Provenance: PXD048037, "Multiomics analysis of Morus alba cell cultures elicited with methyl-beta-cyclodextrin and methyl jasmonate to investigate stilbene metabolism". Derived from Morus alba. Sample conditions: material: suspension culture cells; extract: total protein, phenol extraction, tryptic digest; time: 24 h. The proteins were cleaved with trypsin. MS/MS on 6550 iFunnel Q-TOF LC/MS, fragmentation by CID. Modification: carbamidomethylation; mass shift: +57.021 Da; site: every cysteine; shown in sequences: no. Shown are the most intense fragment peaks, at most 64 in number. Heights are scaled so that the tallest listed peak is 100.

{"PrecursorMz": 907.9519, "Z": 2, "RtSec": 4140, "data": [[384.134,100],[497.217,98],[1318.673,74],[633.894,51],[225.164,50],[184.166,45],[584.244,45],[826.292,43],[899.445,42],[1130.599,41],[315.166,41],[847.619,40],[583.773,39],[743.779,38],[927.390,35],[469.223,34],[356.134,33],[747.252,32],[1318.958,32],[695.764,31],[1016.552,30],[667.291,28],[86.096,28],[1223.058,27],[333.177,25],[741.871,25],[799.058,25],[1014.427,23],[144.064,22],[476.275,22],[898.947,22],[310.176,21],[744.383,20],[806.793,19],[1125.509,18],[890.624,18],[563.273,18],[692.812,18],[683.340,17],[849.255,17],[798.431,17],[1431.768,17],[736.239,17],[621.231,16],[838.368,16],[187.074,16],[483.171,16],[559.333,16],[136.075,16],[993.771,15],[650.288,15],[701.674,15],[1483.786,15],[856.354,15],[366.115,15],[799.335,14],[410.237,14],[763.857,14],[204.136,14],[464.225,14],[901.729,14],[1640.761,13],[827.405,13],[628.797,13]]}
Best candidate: [Formyl]-MSHISTGGGASLELLEGK, about even; else MS[Formyl]HISTGGGASLELLEGK, less likely
Positional isomers that this scan does not fully resolve.
Neutral mass: 1813.889 Da
Assignments (first sequence):
204.14	y2
333.18	y3
1016.55	y10
1130.60	y12
1318.67	y14
1431.77	y15
384.13	b3
497.22	b4
584.24	b5
799.34	b8
856.35	b9
927.39	b10
1014.43	b11
741.87	b15(2+)
315.17	y3-H2O
667.29	b6-H2O
356.13	a3
469.22	a4
898.95	precursor-H2O(2+)
899.45	precursor-NH3(2+)
86.10	imm. L/I